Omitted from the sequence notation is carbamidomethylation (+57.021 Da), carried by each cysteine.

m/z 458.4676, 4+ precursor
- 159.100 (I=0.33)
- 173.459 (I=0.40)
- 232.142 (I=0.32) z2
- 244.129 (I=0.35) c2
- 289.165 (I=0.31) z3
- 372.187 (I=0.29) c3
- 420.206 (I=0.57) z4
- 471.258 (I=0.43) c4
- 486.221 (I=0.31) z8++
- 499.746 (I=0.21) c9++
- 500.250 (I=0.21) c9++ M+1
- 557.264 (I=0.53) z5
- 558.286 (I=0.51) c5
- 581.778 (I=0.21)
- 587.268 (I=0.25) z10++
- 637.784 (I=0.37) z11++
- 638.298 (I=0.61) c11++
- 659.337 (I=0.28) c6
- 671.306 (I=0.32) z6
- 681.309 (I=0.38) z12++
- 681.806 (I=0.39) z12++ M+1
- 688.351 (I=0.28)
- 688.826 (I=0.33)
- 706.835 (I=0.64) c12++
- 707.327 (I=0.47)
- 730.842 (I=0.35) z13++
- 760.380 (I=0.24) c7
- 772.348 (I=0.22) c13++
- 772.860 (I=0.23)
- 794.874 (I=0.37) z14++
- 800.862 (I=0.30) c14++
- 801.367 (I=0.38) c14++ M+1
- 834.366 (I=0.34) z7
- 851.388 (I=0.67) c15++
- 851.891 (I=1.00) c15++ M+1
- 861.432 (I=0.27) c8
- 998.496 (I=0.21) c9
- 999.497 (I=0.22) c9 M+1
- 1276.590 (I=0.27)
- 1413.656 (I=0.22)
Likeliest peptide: EPQVSTTTHYNHMGTK
Match probability: 99%
Other contenders: n/a
Elemental formula: C77H119N23O27S
Theoretical neutral mass: 1829.8366 Da
Intensity explained: 81%
Bond coverage: 14 of 15
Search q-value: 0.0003
Protein match: Receptor-type tyrosine-protein phosphatase zeta (Ptprz1, B9EKR1)
Position in protein: 458-473

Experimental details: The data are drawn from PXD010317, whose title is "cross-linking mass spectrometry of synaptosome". Sample organism: Mus musculus. Cross-linking mass spectrometry with the MS-cleavable cross-linker DSSO was used to map protein-protein interactions and complex architecture in synaptosome and microsome fractions from mouse hippocampus and cerebellum. Each preparation was fractionated by strong cation exchange and the later, higher-charged fractions were analysed by LC-MS. Experimental condition: run type: fraction series; strain: C57BL/6; material: cerebellum; extract: synaptosome fraction; treatment: DSSO cross-linking; fraction: SCX fraction 19. The digest was prepared with trypsin. Mass spectrometer: LTQ Orbitrap Elite. Fragmentation method: ETD.